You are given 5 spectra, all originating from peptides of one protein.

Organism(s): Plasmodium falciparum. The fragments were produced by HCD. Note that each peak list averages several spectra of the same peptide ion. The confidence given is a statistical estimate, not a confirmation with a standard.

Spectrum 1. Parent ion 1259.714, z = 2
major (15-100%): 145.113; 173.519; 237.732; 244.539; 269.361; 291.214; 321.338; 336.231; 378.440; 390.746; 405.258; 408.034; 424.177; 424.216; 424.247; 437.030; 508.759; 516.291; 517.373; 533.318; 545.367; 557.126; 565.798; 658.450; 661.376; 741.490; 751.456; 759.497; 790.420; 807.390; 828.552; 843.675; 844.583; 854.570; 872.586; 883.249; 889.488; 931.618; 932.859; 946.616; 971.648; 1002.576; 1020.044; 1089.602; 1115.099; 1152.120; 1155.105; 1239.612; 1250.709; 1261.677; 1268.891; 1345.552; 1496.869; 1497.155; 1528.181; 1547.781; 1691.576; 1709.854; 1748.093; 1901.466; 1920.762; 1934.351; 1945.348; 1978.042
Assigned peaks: 291.214 [y1]; 405.258 [y2]; 516.291 [y3-NH3]; 517.373 [a3]; 533.318 [y3]; 545.367 [b3]; 658.450 [b4]; 661.376 [y4]; 741.490 [b5-H2O]; 759.497 [b5]; 790.420 [y5]; 844.583 [a6]; 854.570 [b6-H2O]; 872.586 [b6]; 889.488 [y6]; 971.648 [b7]; 1002.576 [y7]; 1089.602 [y8]; 1250.709 [p-H2O++]; 1261.677 [y10]; 1547.781 [y14]
Peptide matches: {"(+144.10)-K(+144.10)GAITIVGGGDTASLVEQQNK(+144.10)": 0.98}

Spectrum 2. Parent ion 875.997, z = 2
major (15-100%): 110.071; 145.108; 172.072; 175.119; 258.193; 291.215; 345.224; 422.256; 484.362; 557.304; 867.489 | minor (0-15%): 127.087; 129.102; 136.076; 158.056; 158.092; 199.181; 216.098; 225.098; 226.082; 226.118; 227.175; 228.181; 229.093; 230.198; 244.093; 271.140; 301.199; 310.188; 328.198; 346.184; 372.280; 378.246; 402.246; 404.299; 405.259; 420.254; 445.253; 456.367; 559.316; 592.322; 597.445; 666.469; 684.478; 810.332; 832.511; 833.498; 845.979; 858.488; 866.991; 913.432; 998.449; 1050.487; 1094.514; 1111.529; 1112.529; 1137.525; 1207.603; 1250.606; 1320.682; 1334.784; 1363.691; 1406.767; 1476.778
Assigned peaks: 110.071 [immonium H]; 145.108 [whole tag]; 158.092 [y1-NH3]; 175.119 [y1]; 199.181 [int(IL-CO)]; 225.098 [int(SH)]; 227.175 [int(IL)]; 230.198 [a1]; 258.193 [b1]; 328.198 [y3-NH3]; 345.224 [y3]; 456.367 [a3]; 484.362 [b3]; 557.304 [y5]; 597.445 [b4]; 666.469 [b5-H2O]; 684.478 [b5]; 866.991 [p-H2O++]; 867.489 [p-NH3++]; 913.432 [y8-NH3]; 1050.487 [y9-NH3]; 1137.525 [y10-NH3]; 1250.606 [y11-NH3]; 1363.691 [y12-NH3]; 1406.767 [b11]; 1476.778 [y13-NH3]
Peptide matches: {"(+144.10)-IILISHC(+57.02)GRPDGLR": 0.99}

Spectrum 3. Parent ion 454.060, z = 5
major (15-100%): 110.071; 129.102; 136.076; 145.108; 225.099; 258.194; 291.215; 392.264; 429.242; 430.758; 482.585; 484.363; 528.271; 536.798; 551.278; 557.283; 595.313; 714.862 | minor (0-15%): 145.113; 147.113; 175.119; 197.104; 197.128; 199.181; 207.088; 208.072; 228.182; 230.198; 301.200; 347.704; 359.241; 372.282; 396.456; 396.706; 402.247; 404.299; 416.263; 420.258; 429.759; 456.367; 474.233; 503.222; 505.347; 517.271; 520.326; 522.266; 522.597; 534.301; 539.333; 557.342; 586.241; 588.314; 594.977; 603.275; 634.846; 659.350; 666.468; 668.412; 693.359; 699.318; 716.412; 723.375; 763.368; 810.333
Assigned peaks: 110.071 [immonium H]; 145.108 [whole tag]; 197.104 [int(SH-CO)]; 207.088 [int(SH-H2O)]; 225.099 [int(SH)]; 230.198 [a1]; 258.194 [b1]; 291.215 [y1]; 402.247 [y5++]; 420.258 [y2]; 429.242 [y10+++]; 430.758 [y6++]; 456.367 [a3]; 482.585 [y11+++]; 484.363 [b3]; 517.271 [y3-NH3]; 528.271 [y12+++]; 534.301 [y3]; 536.798 [y8++]; 557.283 [y13+++]; 594.977 [y14+++]; 595.313 [y14+++ isotope]; 634.846 [y10-NH3++]; 666.468 [b5-H2O]; 714.862 [y11-NH3++]; 723.375 [y11++]
Peptide matches: {"(+144.10)-IILISHC(+57.02)GRPDGLRNEK(+144.10)": 0.99}

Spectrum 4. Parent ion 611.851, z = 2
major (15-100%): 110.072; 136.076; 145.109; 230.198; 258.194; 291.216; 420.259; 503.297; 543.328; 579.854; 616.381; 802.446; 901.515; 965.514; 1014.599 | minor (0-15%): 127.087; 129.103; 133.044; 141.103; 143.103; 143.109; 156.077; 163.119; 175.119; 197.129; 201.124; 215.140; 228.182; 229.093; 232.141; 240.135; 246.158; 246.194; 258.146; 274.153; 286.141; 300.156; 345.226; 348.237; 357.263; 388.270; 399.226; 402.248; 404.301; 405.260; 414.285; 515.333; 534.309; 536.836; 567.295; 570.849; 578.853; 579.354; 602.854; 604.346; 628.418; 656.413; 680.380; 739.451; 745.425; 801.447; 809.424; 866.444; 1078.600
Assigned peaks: 145.109 [whole tag]; 230.198 [a1]; 258.194 [b1]; 286.141 [int(VGE)]; 291.216 [y1]; 300.156 [int(GEI)]; 357.263 [b2]; 399.226 [int(VGEI)]; 402.248 [y2-H2O]; 414.285 [b3]; 420.259 [y2]; 503.297 [y3-CH4SO]; 515.333 [a4]; 543.328 [b4]; 567.295 [y3]; 579.854 [p-CH4SO++]; 602.854 [p-H2O++]; 616.381 [y4-CH4SO]; 628.418 [a5]; 656.413 [b5]; 680.380 [y4]; 739.451 [b6-CH4SO]; 745.425 [y5-CH4SO]; 802.446 [y6-CH4SO]; 809.424 [y5]; 866.444 [y6]; 901.515 [y7-CH4SO]; 965.514 [y7]
Peptide matches: {"(+144.10)-IVGEIM(+15.99)EK(+144.10)": 0.99}

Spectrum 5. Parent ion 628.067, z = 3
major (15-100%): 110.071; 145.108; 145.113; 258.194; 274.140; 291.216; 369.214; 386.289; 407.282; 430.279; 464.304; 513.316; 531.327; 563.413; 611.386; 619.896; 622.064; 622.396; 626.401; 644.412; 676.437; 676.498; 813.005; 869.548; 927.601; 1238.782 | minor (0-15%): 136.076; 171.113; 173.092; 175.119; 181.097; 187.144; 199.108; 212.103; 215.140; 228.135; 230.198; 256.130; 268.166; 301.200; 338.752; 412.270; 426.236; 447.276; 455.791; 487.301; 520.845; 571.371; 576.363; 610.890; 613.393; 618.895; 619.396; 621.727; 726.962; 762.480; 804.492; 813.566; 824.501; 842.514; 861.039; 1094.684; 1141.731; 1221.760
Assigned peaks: 110.071 [immonium H]; 145.108 [whole tag]; 171.113 [int(PT-CO)]; 173.092 [int(TA)]; 181.097 [int(PT-H2O)]; 187.144 [int(TL-CO)]; 199.108 [int(PT)]; 215.140 [int(TL)]; 228.135 [int(IN)]; 230.198 [a1]; 256.130 [int(TAT-H2O)]; 258.194 [b1]; 274.140 [int(TAT)]; 291.216 [y1]; 338.752 [y3++]; 386.289 [int(LK(+144.10))]; 407.282 [y4++]; 412.270 [b3-H2O]; 426.236 [int(PTIN)]; 430.279 [b3]; 455.791 [y5-NH3++]; 464.304 [y5++]; 513.316 [b4-H2O]; 520.845 [y6++]; 531.327 [b4]; 563.413 [y2]; 571.371 [y7++]; 610.890 [y8-H2O++]; 611.386 [y8-NH3++]; 619.896 [y8++]; 622.064 [p-H2O+++]; 622.396 [p-NH3+++]; 626.401 [b5-H2O]; 644.412 [b5]; 676.437 [y9++]; 676.498 [y3]; 726.962 [y10++]; 762.480 [y11++]; 804.492 [y12-NH3++]; 813.005 [y12++]; 824.501 [b7-H2O]; 842.514 [b7]; 927.601 [y5]; 1141.731 [y7]; 1221.760 [y8-NH3]; 1238.782 [y8]
Peptide matches: {"(+144.10)-ITATLPTINHLK(+144.10)K(+144.10)": 0.99}

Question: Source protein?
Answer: Phosphoglycerate kinase (PGK, P27362).

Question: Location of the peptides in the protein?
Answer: ITATLPTINHLKK (40-52), IILISHCGRPDGLR (58-71), IILISHCGRPDGLRNEK (58-74), IVGEIMEK (264-271), KGAITIVGGGDTASLVEQQNK (364-384).

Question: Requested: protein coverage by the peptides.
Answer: The coverage comes to 59 of 416 residues, or 14%.